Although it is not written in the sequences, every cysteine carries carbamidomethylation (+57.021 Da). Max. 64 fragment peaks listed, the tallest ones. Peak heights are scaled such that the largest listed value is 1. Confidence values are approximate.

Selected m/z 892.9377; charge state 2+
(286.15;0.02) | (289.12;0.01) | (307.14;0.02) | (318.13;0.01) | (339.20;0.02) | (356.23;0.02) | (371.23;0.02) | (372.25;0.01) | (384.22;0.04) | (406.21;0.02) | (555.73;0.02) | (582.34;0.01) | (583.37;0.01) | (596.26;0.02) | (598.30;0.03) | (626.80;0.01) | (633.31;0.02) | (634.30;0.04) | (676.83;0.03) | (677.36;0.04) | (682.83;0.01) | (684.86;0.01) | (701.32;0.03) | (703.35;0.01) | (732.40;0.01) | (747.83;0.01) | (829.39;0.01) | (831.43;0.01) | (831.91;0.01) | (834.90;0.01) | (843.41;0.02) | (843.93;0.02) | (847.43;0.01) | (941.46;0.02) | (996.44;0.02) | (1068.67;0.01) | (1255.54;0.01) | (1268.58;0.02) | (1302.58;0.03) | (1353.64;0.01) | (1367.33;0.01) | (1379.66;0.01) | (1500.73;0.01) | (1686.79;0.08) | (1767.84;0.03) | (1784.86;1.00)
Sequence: VGQVVSCNLETGLVCK, carrying a sodium ion in place of a proton (+21.982 Da) at an undetermined site (possible, 40%)
Precursor neutral mass: 1783.861 Da
Fragment assignments:
- prec, 1784.86
- b4, 384.22
- y6, 677.36
- y11, 1302.58
- y12²⁺, 701.32
- y3, 406.21
- y15²⁺, 843.41
- y8, 941.46
- y15-NH3²⁺, 834.90
- y13, 1500.73
- b13, 1379.66

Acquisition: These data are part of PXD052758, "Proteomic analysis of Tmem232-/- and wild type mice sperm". The sample analysed here came from Mus musculus. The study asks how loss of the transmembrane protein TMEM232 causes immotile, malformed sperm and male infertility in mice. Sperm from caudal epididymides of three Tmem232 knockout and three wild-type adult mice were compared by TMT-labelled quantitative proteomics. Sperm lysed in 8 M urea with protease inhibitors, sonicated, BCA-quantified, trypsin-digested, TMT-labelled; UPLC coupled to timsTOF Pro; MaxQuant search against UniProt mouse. Sample conditions: material: sperm from caudal epididymis; time: 8 weeks old; multiplexed genotypes: Tmem232 knockout and wild type. The digest was prepared with trypsin. Analysis was carried out on timsTOF Pro. The peak lists were processed by MaxQuant, which moves fragments of known charge to their 1+ m/z.